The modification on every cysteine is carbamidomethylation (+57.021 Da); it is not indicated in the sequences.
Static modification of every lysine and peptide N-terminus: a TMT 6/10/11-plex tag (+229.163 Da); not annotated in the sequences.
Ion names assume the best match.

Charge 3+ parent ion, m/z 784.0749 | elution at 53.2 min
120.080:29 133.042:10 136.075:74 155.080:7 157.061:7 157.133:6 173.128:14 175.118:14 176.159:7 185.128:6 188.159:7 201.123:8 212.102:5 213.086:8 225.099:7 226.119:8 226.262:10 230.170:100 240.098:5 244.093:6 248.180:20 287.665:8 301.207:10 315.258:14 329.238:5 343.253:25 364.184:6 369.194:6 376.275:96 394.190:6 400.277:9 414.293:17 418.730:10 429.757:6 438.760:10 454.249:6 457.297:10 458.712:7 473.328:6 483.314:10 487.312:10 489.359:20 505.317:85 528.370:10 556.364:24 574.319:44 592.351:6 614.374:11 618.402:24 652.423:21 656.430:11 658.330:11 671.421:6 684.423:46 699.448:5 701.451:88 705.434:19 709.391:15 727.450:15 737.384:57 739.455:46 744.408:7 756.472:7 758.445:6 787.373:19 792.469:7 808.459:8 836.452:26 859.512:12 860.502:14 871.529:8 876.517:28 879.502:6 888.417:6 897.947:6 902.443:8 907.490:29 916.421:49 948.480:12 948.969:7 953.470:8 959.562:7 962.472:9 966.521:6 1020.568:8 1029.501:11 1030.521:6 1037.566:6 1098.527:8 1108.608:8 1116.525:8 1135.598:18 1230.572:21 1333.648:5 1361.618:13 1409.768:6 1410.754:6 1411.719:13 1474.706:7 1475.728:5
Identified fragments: y(1) +K 376.275, y(2) +I 489.359, y(3) +Y 652.423, y(4) +S 739.455, y(5) +H 876.517, y(5) 2+ 438.760, b(1) +A 301.207, b(5) 658.330, b(6) +E 787.373, b(7) +E 916.421, b(8) +I 1029.501, b(9) +S 1116.525, b(10) +N 1230.572, b(11) +M 1361.618, b(12) +I 1474.706, y(5)-H2O 2+ 429.757, y(10)-NH3 2+ 709.391, b(9)-H2O 1098.527, int(GEG) 244.093, int(SYI) 364.184, immonium Y 136.075, whole tag 230.170
Interpretation: AGEGNEEISNMIHSYIK (almost certain)
Molecular formula: C96[13C]8H166N24[15N]2O33S; Calculated monoisotopic mass: 2349.2040 Da; Error: -0.5 ppm; Intensity explained: 36%; Bonds covered: 13 of 16; Protein's organism: Homo sapiens; Residues the ladder does not order: G2-N5

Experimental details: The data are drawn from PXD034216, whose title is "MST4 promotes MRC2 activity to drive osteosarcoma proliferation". Material from Homo sapiens was analysed. Experimental condition: strain: SaOS-2; material: osteosarcoma cells; tmt mix: MST4 overexpression and empty vector control, three replicates each. For digestion, trypsin was used. Spectra were acquired by HCD fragmentation; the instrument was Orbitrap Fusion.